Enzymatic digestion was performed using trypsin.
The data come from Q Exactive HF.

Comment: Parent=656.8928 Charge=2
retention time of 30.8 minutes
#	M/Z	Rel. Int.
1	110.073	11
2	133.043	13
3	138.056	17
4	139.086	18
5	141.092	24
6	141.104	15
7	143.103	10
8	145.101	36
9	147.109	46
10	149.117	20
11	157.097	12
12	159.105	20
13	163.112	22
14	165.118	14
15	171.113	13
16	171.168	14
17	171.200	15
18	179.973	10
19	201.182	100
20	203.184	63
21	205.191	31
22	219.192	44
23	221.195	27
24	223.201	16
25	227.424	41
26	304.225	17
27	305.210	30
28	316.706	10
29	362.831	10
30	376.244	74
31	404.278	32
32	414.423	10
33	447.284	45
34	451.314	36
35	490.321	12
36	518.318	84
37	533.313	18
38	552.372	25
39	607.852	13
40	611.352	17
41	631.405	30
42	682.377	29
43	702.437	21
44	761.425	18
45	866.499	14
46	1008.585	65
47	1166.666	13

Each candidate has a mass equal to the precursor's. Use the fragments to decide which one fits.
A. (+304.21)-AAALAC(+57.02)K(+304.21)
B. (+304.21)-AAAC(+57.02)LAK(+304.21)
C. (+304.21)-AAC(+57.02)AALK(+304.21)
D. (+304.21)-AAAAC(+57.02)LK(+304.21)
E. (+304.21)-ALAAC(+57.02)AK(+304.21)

Choice A, (+304.21)-AAALAC(+57.02)K(+304.21). Matched b and y ion counts: 9 for A, 5 for B, 4 for C, 5 for D and 4 for E.

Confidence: confident
Identified fragments: 518.32 -> b3 | 376.24 -> b1 | 447.28 -> b2 | 451.31 -> y1 | 631.41 -> b4 | 305.21 -> tag ion | 682.38 -> y3 | 702.44 -> b5 | 611.35 -> y2 | 866.50 -> y5 | 133.04 -> imm(C(cam)) | 490.32 -> a3